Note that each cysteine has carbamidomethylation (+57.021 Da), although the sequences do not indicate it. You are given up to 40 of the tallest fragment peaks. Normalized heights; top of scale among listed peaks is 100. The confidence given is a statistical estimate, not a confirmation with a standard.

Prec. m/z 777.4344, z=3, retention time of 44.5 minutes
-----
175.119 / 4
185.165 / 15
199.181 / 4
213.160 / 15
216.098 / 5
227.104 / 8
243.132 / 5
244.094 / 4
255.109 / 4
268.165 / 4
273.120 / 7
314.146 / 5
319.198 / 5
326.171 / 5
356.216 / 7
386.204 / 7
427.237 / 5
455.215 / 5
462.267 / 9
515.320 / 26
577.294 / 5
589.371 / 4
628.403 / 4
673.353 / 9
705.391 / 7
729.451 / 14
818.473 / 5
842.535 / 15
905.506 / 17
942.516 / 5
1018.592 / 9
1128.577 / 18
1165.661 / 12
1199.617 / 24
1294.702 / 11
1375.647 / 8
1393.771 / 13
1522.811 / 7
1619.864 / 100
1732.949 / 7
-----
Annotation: 1619.86 y14; 905.51 y8; 185.17 a2; 213.16 b2; 1393.77 y12; 1165.66 precursor^2; 1294.70 y11; 1018.59 y9; 462.27 y4; 227.10 int PE; 1732.95 y15; 386.20 int IGSQ; 1522.81 y13; 273.12 int GSQ; 705.39 y6; 455.22 int PEVE; 326.17 int PEV; 577.29 y5; 818.47 y7; 216.10 int SQ; 175.12 y1; 255.11 int GSQ-H2O
Candidate: VLIGSQIPEVEFLSLKDSVTR (0.99)
Molecular formula: C105H176N26O33
Calculated monoisotopic mass: 2329.2893 Da
Explained intensity: 63%
Bonds covered: 13 of 20
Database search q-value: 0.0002
Protein: Uncharacterized protein (LOC112283466, A0A2K1KDY4)
Location: 494-514
Observed mass: 2329.281 Da

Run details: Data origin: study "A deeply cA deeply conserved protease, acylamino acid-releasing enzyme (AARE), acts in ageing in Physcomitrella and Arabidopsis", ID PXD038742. Sample conditions: organism: Physcomitrella patens. enzyme=trypsin. The instrument used was Q Exactive.